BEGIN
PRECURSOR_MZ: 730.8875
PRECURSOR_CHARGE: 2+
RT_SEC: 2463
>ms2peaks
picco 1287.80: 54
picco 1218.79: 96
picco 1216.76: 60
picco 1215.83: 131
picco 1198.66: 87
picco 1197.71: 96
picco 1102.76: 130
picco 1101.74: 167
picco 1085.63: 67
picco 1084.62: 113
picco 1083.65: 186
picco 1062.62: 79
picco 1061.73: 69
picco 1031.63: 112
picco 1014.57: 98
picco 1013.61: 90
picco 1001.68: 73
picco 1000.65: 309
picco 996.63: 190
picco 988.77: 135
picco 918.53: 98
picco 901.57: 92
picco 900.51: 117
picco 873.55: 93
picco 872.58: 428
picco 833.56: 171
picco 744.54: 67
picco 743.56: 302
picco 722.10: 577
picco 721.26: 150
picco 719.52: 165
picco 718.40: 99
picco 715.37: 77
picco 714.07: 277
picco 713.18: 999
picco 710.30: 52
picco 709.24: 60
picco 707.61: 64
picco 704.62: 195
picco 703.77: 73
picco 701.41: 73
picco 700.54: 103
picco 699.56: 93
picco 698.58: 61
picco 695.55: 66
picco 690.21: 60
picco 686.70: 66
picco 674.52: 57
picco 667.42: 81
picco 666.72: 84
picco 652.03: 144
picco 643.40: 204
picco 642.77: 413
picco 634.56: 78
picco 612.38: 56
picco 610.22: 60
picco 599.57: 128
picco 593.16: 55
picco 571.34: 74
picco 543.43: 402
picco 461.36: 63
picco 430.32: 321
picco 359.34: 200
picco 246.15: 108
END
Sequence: ASSNTQETVLALAR
Chance of being right: 99%
Formula: C60H105N19O23; Theoretical neutral mass: 1459.7631 Da; Precursor mass error: -1.8 ppm; Intensity explained: 50%; Bond coverage: 10 of 13; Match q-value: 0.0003; Precursor neutral mass: 1459.760 Da; Stretches of unproven order: T8-V9, L12-R14
Ions assigned: 246.15: b3 or y2; 359.34: y3; 430.32: y4; 461.36: b5; 543.43: y5; 571.34: b6-18; 599.57: y11-18(2+); 652.03: y12(2+); 695.55: y13(2+); 718.40: b7; 722.10: precursor-18(2+); 743.56: y7; 744.54: y7 isotope; 872.58: y8; 873.55: y8 isotope; 900.51: b9-18; 918.53: b9; 1000.65: y9; 1001.68: y9 isotope; 1013.61: b10-18; 1014.57: b10-17; 1031.63: b10; 1083.65: y10-18; 1101.74: y10; 1102.76: y10 isotope; 1197.71: b12-18 or y11-18; 1215.83: y11; 1216.76: y11 isotope

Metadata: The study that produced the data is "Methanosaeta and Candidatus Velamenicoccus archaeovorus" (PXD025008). Recorded for this sample: run type: fraction series; organism: Methanosaeta and Candidatus Velamenicoccus archaeovorus (enrichment culture); material: cells; medium: methanogenic medium with limonene as carbon source; fraction: gel slice 10. Protease for the digest: trypsin. Fragmentation was carried out by CID, with LTQ Orbitrap Velos as the instrument. Expect fragment mass errors of up to 0.5 m/z.